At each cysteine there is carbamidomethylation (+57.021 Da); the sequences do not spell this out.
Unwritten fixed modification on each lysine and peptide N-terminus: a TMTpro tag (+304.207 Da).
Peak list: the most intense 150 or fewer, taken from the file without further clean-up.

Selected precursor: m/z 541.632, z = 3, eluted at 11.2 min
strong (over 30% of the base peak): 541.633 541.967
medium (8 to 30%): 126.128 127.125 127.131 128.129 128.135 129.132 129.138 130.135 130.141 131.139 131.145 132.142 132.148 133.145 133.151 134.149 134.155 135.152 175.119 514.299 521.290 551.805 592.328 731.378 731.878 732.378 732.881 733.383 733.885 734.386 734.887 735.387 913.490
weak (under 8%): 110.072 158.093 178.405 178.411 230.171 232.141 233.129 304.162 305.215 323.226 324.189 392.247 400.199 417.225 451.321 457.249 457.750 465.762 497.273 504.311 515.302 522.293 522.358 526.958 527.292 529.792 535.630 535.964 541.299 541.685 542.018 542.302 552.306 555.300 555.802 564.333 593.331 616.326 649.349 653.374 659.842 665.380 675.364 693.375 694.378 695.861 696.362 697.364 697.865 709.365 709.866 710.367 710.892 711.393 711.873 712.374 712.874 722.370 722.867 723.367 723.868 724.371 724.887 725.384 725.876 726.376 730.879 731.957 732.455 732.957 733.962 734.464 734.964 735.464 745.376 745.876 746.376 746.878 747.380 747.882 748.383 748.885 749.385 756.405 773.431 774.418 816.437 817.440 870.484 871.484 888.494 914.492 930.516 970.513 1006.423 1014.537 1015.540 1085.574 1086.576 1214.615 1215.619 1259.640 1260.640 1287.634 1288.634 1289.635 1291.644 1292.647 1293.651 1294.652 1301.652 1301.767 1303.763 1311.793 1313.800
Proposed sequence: SEATPYRPLER 99%
Share of listed intensity explained: 62% | Bonds covered: 7 of 10 | Measured neutral mass: 1621.874 Da
Peak annotations: 126.13 is reporter ion, 127.13 is reporter ion, 127.13 is reporter ion, 128.13 is reporter ion, 128.14 is reporter ion, 129.13 is reporter ion, 129.14 is reporter ion, 130.14 is reporter ion, 130.14 is reporter ion, 131.14 is reporter ion, 131.15 is reporter ion, 132.14 is reporter ion, 132.15 is reporter ion, 133.15 is reporter ion, 133.15 is reporter ion, 134.15 is reporter ion, 134.16 is reporter ion, 135.15 is reporter ion, 158.09 is y1-NH3, 175.12 is y1, 304.16 is y2, 305.22 is tag ion, 392.25 is b1, 417.23 is internal PYR, 457.25 is y7-NH3^2, 457.75 is y7-NH3^2 13C, 465.76 is y7^2, 497.27 is y4-NH3, 514.30 is y4, 515.30 is y4 13C, 521.29 is b2, 522.29 is b2 13C, 535.63 is p-H2O^3, 535.96 is p-H2O^3 13C, 541.63 is p^3, 541.97 is p^3 13C, 542.30 is p^3 13C2, 551.81 is y9^2, 552.31 is y9^2 13C, 555.30 is b7^2, 555.80 is b7^2 13C, 564.33 is a3, 592.33 is b3, 593.33 is b3 13C, 616.33 is y10^2, 653.37 is y5-NH3, 665.38 is a4, 675.36 is b4-H2O, 693.38 is b4, 694.38 is b4 13C, 724.89 is b10^2, 725.38 is b10^2 13C, 756.41 is internal PYRPLE, 816.44 is y6-NH3, 817.44 is y6-NH3 13C, 913.49 is y7-NH3, 914.49 is y7-NH3 13C, 930.52 is y7, 1014.54 is y8-NH3, 1015.54 is y8-NH3 13C, 1085.57 is y9-NH3, 1086.58 is y9-NH3 13C, 1214.62 is y10-NH3, 1215.62 is y10-NH3 13C

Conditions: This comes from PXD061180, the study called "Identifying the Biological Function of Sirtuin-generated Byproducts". Species of origin: Homo sapiens. Peptides were generated by digestion with trypsin. Peptides were fragmented with HCD and the spectra were recorded on Orbitrap Fusion Lumos.